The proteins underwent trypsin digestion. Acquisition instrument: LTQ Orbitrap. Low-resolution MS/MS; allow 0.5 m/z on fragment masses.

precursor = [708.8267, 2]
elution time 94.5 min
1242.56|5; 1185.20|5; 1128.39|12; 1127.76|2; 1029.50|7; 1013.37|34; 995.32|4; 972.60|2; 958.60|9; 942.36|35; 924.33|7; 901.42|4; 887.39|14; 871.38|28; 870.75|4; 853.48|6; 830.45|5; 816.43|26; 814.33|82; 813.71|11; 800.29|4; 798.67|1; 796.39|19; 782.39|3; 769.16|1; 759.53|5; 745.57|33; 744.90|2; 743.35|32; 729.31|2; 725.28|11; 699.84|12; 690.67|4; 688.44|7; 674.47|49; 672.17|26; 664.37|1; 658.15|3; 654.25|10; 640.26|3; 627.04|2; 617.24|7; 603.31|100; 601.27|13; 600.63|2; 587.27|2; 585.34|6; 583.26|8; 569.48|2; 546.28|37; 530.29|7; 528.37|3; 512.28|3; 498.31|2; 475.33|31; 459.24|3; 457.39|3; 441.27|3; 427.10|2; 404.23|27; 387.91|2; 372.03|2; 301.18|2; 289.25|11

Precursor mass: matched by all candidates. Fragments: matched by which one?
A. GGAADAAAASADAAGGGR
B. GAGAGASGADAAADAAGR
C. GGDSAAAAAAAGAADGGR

GGDSAAAAAAAGAADGGR (C). Matched fragment ions of the b and y series: 10 for A, 3 for B and 24 for C.

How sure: almost certain, 99%
Fragment matches: y3 289.25 | y4 404.23 | b6-18 441.27 | y5-18 457.39 | b6 459.24 | y5 475.33 | b7-18 512.28 | y6-18 528.37 | b7 530.29 | y6 546.28 | b8-18 583.26 | b8 601.27 | y7 603.31 | b9-18 654.25 | b9 672.17 | y8 674.47 | prec-18^2+ 699.84 | b10-18 725.28 | b10 743.35 | y9 745.57 | b11-18 796.39 | b11 814.33 | y10 816.43 | b12-18 853.48 | b12 871.38 | y11 887.39 | b13-18 924.33 | b13 942.36 | y12 958.60 | b14 1013.37 | y13 1029.50 | b15 1128.39 | b17 1242.56